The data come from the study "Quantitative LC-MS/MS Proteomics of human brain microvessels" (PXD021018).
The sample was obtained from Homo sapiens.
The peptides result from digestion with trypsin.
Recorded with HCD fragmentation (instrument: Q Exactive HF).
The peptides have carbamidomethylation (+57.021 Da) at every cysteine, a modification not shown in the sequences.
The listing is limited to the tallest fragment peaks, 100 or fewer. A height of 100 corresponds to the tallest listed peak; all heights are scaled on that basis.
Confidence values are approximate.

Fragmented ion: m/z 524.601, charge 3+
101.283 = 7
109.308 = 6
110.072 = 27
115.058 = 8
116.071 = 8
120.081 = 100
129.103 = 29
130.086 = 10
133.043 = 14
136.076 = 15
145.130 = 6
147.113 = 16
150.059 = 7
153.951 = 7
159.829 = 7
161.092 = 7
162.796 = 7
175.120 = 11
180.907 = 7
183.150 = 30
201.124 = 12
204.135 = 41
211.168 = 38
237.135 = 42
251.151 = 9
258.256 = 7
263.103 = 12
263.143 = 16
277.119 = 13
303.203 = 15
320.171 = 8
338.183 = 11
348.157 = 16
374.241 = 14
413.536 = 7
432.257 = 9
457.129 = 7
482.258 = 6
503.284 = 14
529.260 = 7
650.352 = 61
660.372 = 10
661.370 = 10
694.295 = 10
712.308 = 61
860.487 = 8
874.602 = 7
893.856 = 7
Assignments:
110.072: imm H
120.081: imm F
129.103: y1-18
130.086: y1-17
133.043: imm C(cam)
147.113: y1
201.124: internal TV
204.135: y2
237.135: b2
277.119: internal FE
303.203: y3
320.171: b3-18
338.183: b3
348.157: internal FEA
374.241: y4
503.284: y5
650.352: y6
694.295: b6-18
712.308: b6
860.487: y8
Proposed sequence: VHTVCDPLFEAVGK - 99%
Mods: only the fixed ones; Formula: C70H110N18O21S; Explained intensity: 64%; Bonds covered: 9 of 13; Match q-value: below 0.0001; Protein match: Caveolin-1 (CAV1, Q03135); Measured neutral mass: 1570.781 Da; Cleavage: one end was not made by the enzyme; Residues the ladder does not order: V1-H2, V4-D6, P7-L8